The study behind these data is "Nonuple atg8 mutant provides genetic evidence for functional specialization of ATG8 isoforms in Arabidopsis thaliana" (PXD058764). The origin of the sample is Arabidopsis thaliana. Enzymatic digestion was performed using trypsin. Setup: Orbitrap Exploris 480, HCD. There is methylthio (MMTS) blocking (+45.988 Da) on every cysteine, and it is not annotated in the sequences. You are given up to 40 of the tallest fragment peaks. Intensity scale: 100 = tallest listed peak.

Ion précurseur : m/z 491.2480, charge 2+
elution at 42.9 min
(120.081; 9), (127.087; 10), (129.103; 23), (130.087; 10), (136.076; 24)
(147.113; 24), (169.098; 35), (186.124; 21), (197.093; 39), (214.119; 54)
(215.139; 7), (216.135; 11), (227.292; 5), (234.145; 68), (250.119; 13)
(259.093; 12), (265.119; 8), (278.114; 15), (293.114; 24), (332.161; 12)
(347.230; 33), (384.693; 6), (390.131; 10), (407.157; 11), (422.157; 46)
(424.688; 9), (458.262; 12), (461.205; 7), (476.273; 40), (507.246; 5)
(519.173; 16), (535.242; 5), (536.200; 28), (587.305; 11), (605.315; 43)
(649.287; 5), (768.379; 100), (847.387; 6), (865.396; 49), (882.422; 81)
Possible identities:
  VNYEEISK, 0.99
Formula: C43H68N10O16
Calculated monoisotopic mass: 980.4815 Da
Explained intensity: 86%
Backbone bonds with an ion: 7 of 7
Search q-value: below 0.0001
Neutral mass: 980.481 Da
Order not fixed by the main ion series: none
Annotated peaks:
- 768.379: y6
- 882.422: y7
- 234.145: y2
- 214.119: b2
- 865.396: y7-NH3
- 422.157: internal-YEE
- 605.315: y5
- 476.273: y4
- 197.093: b2-NH3
- 347.230: y3
- 536.200: internal-NYEE
- 293.114: internal-YE
- 136.076: immonium Y
- 147.113: y1
- 129.103: y1-H2O
- 186.124: a2
- 278.114: internal-NY
- 250.119: internal-NY-CO
- 458.262: y4-H2O
- 259.093: internal-EE
- 587.305: y5-H2O
- 407.157: internal-NYE
- 216.135: y2-H2O
- 130.087: y1-NH3
- 265.119: internal-YE-CO
- 384.693: y6++
- 535.242: internal-YEEI